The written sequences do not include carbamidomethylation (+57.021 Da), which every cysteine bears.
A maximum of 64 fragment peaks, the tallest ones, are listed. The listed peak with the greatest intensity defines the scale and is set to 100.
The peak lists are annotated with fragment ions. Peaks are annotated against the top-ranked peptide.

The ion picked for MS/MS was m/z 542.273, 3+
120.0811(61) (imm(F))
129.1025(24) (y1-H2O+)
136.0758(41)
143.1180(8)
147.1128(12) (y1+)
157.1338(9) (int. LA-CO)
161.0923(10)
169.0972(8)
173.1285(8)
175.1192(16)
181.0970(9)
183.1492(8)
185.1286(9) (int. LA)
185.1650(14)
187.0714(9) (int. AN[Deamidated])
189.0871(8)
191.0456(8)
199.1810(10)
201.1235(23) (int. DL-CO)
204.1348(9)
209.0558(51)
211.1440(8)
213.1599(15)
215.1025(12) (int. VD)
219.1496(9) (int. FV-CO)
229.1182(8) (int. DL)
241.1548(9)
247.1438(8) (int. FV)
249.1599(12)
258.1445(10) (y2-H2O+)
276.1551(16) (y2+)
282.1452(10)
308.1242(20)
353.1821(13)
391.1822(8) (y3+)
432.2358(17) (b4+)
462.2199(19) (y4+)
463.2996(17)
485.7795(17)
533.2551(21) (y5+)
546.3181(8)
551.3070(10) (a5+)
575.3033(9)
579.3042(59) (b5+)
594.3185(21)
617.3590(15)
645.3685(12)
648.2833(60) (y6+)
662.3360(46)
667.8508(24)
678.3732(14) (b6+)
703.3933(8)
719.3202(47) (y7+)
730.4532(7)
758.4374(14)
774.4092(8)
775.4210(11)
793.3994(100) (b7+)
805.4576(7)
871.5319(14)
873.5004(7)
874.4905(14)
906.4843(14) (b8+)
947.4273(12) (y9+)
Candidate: RGFAFVDLAN[Deamidated]AADEK [high]
Elemental formula: C72H109N19O24
Calculated mass: 1623.7893 Da
Intensity explained: 52%
Backbone bonds with an ion: 11 of 14
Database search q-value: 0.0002

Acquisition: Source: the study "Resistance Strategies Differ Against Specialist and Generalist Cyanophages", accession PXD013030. Sample details: organism: Synechococcus; treatment: cyanophage infection. For digestion, trypsin was used. How were the spectra acquired? On Q Exactive, using HCD.